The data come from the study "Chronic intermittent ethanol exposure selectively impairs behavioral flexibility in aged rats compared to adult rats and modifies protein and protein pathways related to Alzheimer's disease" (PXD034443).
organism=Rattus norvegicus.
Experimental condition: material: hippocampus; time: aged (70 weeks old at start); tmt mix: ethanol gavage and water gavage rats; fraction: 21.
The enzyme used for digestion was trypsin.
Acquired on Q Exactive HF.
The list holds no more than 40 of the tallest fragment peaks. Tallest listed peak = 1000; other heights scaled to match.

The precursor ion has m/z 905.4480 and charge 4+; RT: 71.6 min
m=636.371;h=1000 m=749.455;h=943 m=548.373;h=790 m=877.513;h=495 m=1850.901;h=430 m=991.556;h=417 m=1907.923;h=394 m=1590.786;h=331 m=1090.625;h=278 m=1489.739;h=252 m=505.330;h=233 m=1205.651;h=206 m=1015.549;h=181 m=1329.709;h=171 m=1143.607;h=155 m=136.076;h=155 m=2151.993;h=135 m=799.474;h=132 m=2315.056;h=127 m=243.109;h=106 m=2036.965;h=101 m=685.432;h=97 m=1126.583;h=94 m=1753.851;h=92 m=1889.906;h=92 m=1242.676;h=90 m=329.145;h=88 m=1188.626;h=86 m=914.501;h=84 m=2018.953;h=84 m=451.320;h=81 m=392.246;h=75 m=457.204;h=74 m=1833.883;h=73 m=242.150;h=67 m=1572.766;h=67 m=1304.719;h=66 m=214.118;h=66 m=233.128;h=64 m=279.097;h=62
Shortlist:
1. [TMTpro]-SIMIQNVDVYDEGPYTC[Carbamidomethyl]SVQTDNHPK[TMTpro] (confidence 99%)
Molecular formula: C144[13C]14H246N36[15N]4O52S2
Error: +0.0 ppm
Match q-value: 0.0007
Neutral mass: 3617.763 Da
Cleavage: one end was not made by the enzyme
Peak labels:
m=636.371;h=1000(b3) m=749.455;h=943(b4) m=548.373;h=790(y2) m=877.513;h=495(b5) m=1850.901;h=430(y13) m=991.556;h=417(b6) m=1907.923;h=394(y14) m=1590.786;h=331(y11) m=1090.625;h=278(b7) m=1489.739;h=252(y10) m=505.330;h=233(b2) m=1205.651;h=206(b8) m=1015.549;h=181(y6) m=1329.709;h=171(y9) m=1143.607;h=155(y7) m=136.076;h=155(imm. Y) m=2151.993;h=135(y16) m=799.474;h=132(y4) m=2315.056;h=127(y17) m=243.109;h=106(internal QN) m=2036.965;h=101(y15) m=685.432;h=97(y3) m=1126.583;h=94(y7-NH3) m=1753.851;h=92(y12) m=1889.906;h=92(y14-H2O) m=1242.676;h=90(y8) m=329.145;h=88(internal NVD) m=1188.626;h=86(b8-NH3) m=914.501;h=84(y5) m=2018.953;h=84(y15-H2O) m=451.320;h=81(y1) m=392.246;h=75(b1) m=457.204;h=74(internal QNVD) m=1833.883;h=73(y13-NH3) m=242.150;h=67(internal IQ) m=1572.766;h=67(y11-H2O) m=1304.719;h=66(b9) m=214.118;h=66(internal NV) m=233.128;h=64(unknown) m=279.097;h=62(internal YD)